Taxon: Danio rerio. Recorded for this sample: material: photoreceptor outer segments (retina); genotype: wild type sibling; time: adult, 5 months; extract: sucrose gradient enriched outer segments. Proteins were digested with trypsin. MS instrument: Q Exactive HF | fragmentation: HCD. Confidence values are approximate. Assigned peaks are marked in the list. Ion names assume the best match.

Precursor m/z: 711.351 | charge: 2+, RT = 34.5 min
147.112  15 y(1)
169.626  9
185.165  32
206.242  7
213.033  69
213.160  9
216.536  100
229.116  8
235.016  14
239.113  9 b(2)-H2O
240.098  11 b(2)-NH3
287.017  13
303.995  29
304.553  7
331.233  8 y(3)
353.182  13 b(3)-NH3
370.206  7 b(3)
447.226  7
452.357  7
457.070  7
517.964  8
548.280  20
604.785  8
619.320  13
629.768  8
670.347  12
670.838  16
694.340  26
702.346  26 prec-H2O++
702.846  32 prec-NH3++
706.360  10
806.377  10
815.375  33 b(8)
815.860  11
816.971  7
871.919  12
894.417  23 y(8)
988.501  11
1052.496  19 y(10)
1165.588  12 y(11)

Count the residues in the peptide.
Length: 13 residues.

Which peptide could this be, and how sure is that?
QQLGTSAEM(ox)EIAK (0.99)